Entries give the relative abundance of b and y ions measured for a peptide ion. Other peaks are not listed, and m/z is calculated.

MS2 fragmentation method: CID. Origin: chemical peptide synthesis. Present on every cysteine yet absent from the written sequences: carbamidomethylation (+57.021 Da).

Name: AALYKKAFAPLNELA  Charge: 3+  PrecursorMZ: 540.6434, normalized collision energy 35
203.139 (1) <y2>,
256.166 (1) <b3>,
274.166 (1) <b5^2>,
332.182 (1) <y3>,
419.229 (1) <b4>,
446.225 (1) <y4>,
447.266 (1) <b8^2>,
482.784 (1) <b9^2>,
531.311 (1) <b10^2>,
547.324 (1) <b5>,
587.853 (1) <b11^2>,
601.351 (1) <y11^2>,
644.874 (3) <b12^2>,
656.361 (1) <y6>,
675.419 (1) <b6>,
682.882 (1) <y12^2>,
709.396 (100) <b13^2>,
727.398 (1) <y7>,
739.424 (1) <y13^2>,
746.456 (1) <b7>,
765.938 (44) <b14^2>,
774.943 (1) <y14^2>,
874.467 (1) <y8>,
893.524 (1) <b8>,
964.561 (1) <b9>

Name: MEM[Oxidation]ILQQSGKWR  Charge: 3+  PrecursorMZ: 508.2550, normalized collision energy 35
175.119 (2) <y1>,
181.103 (1) <y2^2>,
245.150 (1) <y3^2>,
261.090 (13) <b2>,
273.661 (1) <y4^2>,
317.177 (3) <y5^2>,
361.198 (3) <y2>,
381.206 (4) <y6^2>,
408.126 (9) <b3>,
445.236 (15) <y7^2>,
489.293 (16) <y3>,
501.778 (19) <y8^2>,
521.210 (3) <b4>,
546.315 (2) <y4>,
558.320 (26) <y9^2>,
631.837 (100) <y10^2>,
633.347 (24) <y5>,
634.294 (5) <b5>,
696.359 (46) <y11^2>,
761.405 (3) <y6>,
762.352 (2) <b6>,
889.464 (1) <y7>,
890.411 (1) <b7>,
977.443 (1) <b8>,
1002.548 (1) <y8>,
1034.464 (1) <b9>,
1115.632 (1) <y9>,
1162.559 (1) <b10>

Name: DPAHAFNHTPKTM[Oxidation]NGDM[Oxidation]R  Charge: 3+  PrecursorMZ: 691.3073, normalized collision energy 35
211.095 (1) <b4^2>,
213.087 (1) <b2>,
284.124 (3) <b3>,
320.148 (1) <b6^2>,
322.154 (53) <y2>,
377.169 (2) <b7^2>,
378.144 (1) <y6^2>,
421.183 (5) <b4>,
437.181 (1) <y3>,
445.699 (3) <b8^2>,
492.220 (14) <b5>,
494.203 (2) <y4>,
496.223 (13) <b9^2>,
541.242 (35) <y9^2>,
591.766 (22) <y10^2>,
608.246 (3) <y5>,
639.289 (11) <b6>,
659.320 (41) <b12^2>,
660.295 (27) <y11^2>,
717.317 (4) <y12^2>,
753.331 (8) <b7>,
789.860 (3) <b14^2>,
790.851 (14) <y13^2>,
818.370 (45) <b15^2>,
826.369 (41) <y14^2>,
856.329 (4) <y7>,
875.884 (100) <b16^2>,
890.390 (47) <b8>,
894.899 (26) <y15^2>,
930.417 (13) <y16^2>,
984.424 (1) <y8>,
991.438 (17) <b9>,
1081.476 (8) <y9>,
1088.491 (1) <b10>,
1216.586 (1) <b11>,
1433.626 (1) <y12>

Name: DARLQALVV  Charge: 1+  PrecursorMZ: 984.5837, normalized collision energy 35
330.239 (1) <y3>,
343.172 (2) <b3>,
401.276 (1) <y4>,
456.257 (1) <b4>,
529.334 (1) <y5>,
584.315 (2) <b5>,
642.419 (1) <y6>,
655.352 (2) <b6>,
768.436 (8) <b7>,
798.520 (3) <y7>,
867.505 (16) <b8>,
869.557 (100) <y8>

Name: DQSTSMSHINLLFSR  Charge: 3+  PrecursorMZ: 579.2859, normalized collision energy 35
175.119 (1) <y1>,
244.093 (11) <b2>,
261.655 (1) <y4^2>,
262.151 (1) <y2>,
318.197 (1) <y5^2>,
331.125 (2) <b3>,
375.219 (1) <y6^2>,
409.219 (5) <y3>,
431.761 (1) <y7^2>,
432.173 (1) <b4>,
437.672 (1) <b8^2>,
494.214 (1) <b9^2>,
500.290 (2) <y8^2>,
519.205 (1) <b5>,
522.303 (5) <y4>,
543.806 (5) <y9^2>,
551.235 (2) <b10^2>,
607.777 (1) <b11^2>,
609.327 (4) <y10^2>,
635.388 (1) <y5>,
650.245 (1) <b6>,
652.843 (16) <y11^2>,
664.319 (1) <b12^2>,
703.366 (28) <y12^2>,
737.853 (14) <b13^2>,
746.882 (100) <y13^2>,
749.430 (3) <y6>,
781.369 (1) <b14^2>,
862.515 (1) <y7>,
874.336 (1) <b8>,
987.420 (1) <b9>,
999.573 (1) <y8>,
1086.605 (1) <y9>,
1101.463 (1) <b10>,
1214.547 (1) <b11>

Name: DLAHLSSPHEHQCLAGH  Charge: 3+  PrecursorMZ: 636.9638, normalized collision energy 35
199.113 (1) <y4^2>,
213.098 (8) <y2>,
219.111 (1) <b4^2>,
229.118 (7) <b2>,
279.129 (1) <y5^2>,
284.135 (7) <y3>,
300.155 (3) <b3>,
319.169 (1) <b6^2>,
343.158 (1) <y6^2>,
397.219 (3) <y4>,
411.687 (8) <y7^2>,
437.214 (22) <b4>,
476.209 (5) <y8^2>,
479.741 (8) <b9^2>,
544.262 (26) <b10^2>,
544.738 (26) <y9^2>,
550.298 (39) <b5>,
557.250 (15) <y5>,
593.265 (50) <y10^2>,
612.791 (17) <b11^2>,
637.330 (1) <b6>,
676.821 (8) <b12^2>,
680.297 (91) <y12^2>,
685.309 (8) <y6>,
724.362 (7) <b7>,
736.839 (100) <y13^2>,
756.836 (9) <b13^2>,
805.368 (50) <y14^2>,
813.378 (18) <b14^2>,
821.415 (4) <b8>,
822.368 (17) <y7>,
840.887 (23) <y15^2>,
848.897 (19) <b15^2>,
877.407 (66) <b16^2>,
897.429 (1) <y16^2>,
951.410 (5) <y8>,
958.474 (6) <b9>,
1087.517 (5) <b10>,
1088.469 (5) <y9>,
1185.522 (2) <y10>,
1224.576 (1) <b11>,
1272.554 (1) <y11>,
1352.634 (1) <b12>,
1359.586 (1) <y12>,
1472.670 (1) <y13>,
1512.665 (1) <b13>

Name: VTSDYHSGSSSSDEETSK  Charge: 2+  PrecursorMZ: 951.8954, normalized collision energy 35
335.193 (7) <y3>,
403.182 (2) <b4>,
464.235 (6) <y4>,
557.231 (1) <y11^2>,
566.246 (3) <b5>,
593.278 (26) <y5>,
669.276 (10) <y13^2>,
703.305 (42) <b6>,
708.305 (7) <y6>,
750.808 (25) <y14^2>,
790.337 (21) <b7>,
795.337 (8) <y7>,
808.321 (6) <y15^2>,
835.327 (3) <b16^2>,
847.358 (10) <b8>,
851.837 (18) <y16^2>,
878.843 (3) <b17^2>,
882.369 (14) <y8>,
902.361 (12) <y17^2>,
934.390 (29) <b9>,
969.401 (15) <y9>,
1021.422 (7) <b10>,
1056.433 (12) <y10>,
1108.454 (4) <b11>,
1113.454 (55) <y11>,
1195.486 (3) <b12>,
1200.486 (100) <y12>,
1310.513 (27) <b13>,
1337.545 (34) <y13>,
1439.556 (8) <b14>,
1500.609 (6) <y14>,
1568.598 (12) <b15>,
1615.635 (2) <y15>,
1669.646 (3) <b16>,
1702.667 (1) <y16>,
1756.678 (3) <b17>